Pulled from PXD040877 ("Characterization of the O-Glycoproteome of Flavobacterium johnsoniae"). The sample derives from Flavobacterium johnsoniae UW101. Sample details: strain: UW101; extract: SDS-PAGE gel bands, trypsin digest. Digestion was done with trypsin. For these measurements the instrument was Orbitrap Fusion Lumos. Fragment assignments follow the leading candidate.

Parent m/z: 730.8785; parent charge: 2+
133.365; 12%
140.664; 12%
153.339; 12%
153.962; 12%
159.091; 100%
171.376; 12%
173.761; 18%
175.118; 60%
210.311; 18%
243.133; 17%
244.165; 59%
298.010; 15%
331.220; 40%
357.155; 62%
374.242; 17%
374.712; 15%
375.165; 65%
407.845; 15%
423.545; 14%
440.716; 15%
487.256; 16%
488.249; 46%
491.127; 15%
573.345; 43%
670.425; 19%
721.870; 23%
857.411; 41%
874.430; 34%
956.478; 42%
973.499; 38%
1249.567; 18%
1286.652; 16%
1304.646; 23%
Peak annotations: 175.12 [y1 +R]; 331.22 [y2 +R]; 573.35 [y4 +IE]; 874.43 [y7 +GED]; 973.50 [y8 +V]; 487.26 [y8 2+]; 375.17 [b3 +STW]; 488.25 [b4 +L]; 857.41 [y7-NH3]; 956.48 [y8-NH3]; 357.16 [b3-H2O]; 721.87 [parent-H2O 2+]; 243.13 [IE internal]; 159.09 [Imm-W]
Peptide candidates:
  STWLVGEDIERR (confident)
Theoretical neutral mass: 1459.7419 Da
Precursor mass error: +0.3 ppm
Cleavages seen: 6 of 11
From protein: Peptidase family M4, thermolysin (Fjoh_0886, A5FLJ5)
Species: Flavobacterium johnsoniae
Precursor neutral mass: 1459.742 Da
Order not shown by the fragments: S1-W3, G6-D8, I9-E10